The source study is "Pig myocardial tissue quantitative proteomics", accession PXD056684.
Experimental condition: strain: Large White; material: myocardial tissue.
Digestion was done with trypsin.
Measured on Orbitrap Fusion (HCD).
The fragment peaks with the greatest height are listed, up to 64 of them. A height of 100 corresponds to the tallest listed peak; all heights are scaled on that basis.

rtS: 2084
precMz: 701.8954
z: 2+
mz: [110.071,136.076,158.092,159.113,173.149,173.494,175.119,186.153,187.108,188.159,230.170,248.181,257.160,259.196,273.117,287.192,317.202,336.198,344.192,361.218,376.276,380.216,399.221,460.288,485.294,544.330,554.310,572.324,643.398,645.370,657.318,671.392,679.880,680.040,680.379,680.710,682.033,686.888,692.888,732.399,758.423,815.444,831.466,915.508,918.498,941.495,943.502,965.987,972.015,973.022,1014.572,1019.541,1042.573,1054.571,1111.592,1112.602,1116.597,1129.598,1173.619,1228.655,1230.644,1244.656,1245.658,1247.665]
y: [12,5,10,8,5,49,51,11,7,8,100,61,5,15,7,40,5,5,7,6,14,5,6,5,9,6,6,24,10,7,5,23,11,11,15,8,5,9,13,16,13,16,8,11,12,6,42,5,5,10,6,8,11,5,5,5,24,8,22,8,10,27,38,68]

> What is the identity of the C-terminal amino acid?
Arginine [R].

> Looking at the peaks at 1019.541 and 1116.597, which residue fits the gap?
The gap is 97.056, which matches proline (P), residue mass 97.053.

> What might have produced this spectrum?
1. (tmt)-GPTSVSGQVSVR (firm)

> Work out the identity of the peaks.
175.119 [y1] | 361.218 [y3] | 460.288 [y4] | 645.370 [y6] | 732.399 [y7] | 831.466 [y8] | 918.498 [y9] | 1019.541 [y10] | 1116.597 [y11] | 287.192 [b1] | 485.294 [b3] | 572.324 [b4] | 671.392 [b5] | 758.423 [b6] | 815.444 [b7] | 943.502 [b8] | 1042.573 [b9] | 1129.598 [b10] | 158.092 [y1-NH3] | 257.160 [y2-NH3] | 344.192 [y3-NH3] | 554.310 [b4-H2O] | 1111.592 [b10-H2O] | 259.196 [a1] | 544.330 [a4] | 643.398 [a5] | 915.508 [a8] | 1014.572 [a9] | 692.888 [precursor-H2O++] | 273.117 [int(SGQ)] | 230.170 [cleaved tag] | 1112.602 [b10-H2O isotope]

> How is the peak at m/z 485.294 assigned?
That peak, m/z 485.294, is b3: the first 3 residues (GPT), charge 1+.

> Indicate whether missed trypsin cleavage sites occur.
No site was missed.

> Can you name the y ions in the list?
y1, y3, y4, y6, y7, y8, y9, y10 and y11.